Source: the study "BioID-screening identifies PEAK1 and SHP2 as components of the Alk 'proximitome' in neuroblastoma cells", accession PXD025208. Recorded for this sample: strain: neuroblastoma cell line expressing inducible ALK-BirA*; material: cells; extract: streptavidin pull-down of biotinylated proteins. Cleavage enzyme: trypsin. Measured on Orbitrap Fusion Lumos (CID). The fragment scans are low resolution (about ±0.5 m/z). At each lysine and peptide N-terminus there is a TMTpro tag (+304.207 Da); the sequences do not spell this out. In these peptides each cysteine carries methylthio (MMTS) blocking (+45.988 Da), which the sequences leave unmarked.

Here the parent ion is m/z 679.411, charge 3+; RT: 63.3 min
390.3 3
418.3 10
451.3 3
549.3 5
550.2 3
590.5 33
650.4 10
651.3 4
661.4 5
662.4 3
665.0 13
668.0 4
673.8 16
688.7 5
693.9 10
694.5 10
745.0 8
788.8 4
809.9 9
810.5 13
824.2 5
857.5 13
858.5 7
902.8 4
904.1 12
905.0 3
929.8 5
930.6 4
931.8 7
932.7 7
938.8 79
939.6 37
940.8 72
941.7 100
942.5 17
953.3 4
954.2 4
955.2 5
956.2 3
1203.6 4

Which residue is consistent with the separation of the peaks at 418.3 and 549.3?
With a residue mass of 131.0, methionine (M) matches the gap of 131.0.

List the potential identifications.
LMTPKPVSIATNR
How sure: 99%

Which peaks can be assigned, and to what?
b_1 at 418.3 | b_2 at 549.3 | b_5++ at 590.5 | b_3 at 650.4 | b_3 isotope at 651.3 | y_6 at 661.4 | precursor-H2O+++ at 673.8 | b_7++ at 688.7 | y_10++ at 693.9 | b_9++ at 788.8 | y_12++ at 809.9 | b_10++ at 824.2 | y_8 at 857.5 | y_8 isotope at 858.5 | b_12++ at 931.8

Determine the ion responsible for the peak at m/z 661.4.
At m/z 661.4: y_6, corresponding to the last 6 residues (SIATNR), charge 1+.

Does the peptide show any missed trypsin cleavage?
None were missed.

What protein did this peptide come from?
Nuclear pore complex protein Nup153 (NUP153, P49790), residues 367 to 379.

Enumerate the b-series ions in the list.
b1, b2, b3, b5, b7, b9, b10 and b12.